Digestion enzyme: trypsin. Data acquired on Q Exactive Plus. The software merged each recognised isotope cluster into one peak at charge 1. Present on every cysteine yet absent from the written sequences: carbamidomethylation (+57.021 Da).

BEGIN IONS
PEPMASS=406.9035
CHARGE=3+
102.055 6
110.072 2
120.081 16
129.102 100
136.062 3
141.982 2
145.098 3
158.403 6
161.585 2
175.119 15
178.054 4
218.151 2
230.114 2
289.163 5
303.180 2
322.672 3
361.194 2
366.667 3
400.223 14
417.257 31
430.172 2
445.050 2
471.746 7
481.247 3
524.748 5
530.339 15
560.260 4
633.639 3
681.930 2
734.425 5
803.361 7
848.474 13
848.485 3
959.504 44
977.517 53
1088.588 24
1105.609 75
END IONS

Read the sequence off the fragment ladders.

At charge 3+, a precursor m/z of 406.9035 gives a neutral mass of 1217.689 Da.

For the y series, read from the C-terminus and start from water plus a proton (19.018):
y1 175.119: +156.101 = R
y2 289.163: +114.044 = N
y3 417.257: +128.094 = K
y4 530.339: +113.082 = L/I
y6 734.425: +204.086 = perhaps F + G (order unknown)
y7 848.474: +114.049 = N
y8 977.517: +129.043 = E
y9 1105.609: +128.092 = K
Subtracting the last y ion from MH+: 113.09 = L/I

Partial sequence: LKEN{204.086}LKNR. Each L may be isoleucine.

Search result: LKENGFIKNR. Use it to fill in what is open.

- GF: calculated 204.090, observed 204.086
Whole peptide: calculated 1217.688 Da, measured 1217.689.

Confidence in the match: 0.99
Matched peaks:
102.055 → imm(E)
120.081 → imm(F)
175.119 → y1
289.163 → y2
417.257 → y3
530.339 → y4
734.425 → y6
848.474 → y7
959.504 → y8-H2O
977.517 → y8
1088.588 → y9-NH3
1105.609 → y9